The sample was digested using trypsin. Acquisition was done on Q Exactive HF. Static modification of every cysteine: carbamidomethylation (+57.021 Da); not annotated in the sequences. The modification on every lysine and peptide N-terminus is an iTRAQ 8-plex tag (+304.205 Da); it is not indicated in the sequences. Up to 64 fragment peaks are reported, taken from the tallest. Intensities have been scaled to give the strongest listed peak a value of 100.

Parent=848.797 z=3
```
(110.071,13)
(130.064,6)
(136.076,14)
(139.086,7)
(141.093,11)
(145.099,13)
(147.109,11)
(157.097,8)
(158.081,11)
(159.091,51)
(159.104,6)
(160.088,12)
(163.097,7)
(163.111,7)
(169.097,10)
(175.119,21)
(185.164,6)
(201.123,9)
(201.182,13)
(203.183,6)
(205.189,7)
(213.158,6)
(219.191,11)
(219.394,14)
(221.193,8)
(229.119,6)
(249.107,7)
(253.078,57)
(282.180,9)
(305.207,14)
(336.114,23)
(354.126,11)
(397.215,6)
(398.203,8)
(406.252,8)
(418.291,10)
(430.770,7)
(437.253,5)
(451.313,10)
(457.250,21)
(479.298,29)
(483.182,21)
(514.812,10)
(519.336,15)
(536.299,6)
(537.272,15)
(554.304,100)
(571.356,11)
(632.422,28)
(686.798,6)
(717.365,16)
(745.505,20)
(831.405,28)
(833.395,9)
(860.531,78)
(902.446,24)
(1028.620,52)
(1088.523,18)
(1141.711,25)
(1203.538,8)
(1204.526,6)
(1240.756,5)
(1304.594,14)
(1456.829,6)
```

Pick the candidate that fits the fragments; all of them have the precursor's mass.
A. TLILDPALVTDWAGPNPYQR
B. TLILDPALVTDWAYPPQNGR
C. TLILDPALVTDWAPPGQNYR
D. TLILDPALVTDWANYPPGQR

D. Matches among the b and y ions: 14 for A, 14 for B, 14 for C and 17 for D.

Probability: 99%
Annotated peaks: 136.076 immonium Y | 159.091 immonium W | 169.097 int(PA) | 175.119 y1+ | 185.164 int(LV-CO) | 201.123 int(VT) | 213.158 int(LV) | 229.119 int(LD) | 282.180 int(PAL) | 406.252 b1+ | 457.250 y4+ | 519.336 b2+ | 537.272 y5-NH3+ | 554.304 y5+ | 632.422 b3+ | 717.365 y6+ | 745.505 b4+ | 831.405 y7+ | 860.531 b5+ | 902.446 y8+ | 1028.620 b7+ | 1088.523 y9+ | 1141.711 b8+ | 1203.538 y10+ | 1240.756 b9+ | 1304.594 y11+ | 1456.829 b11+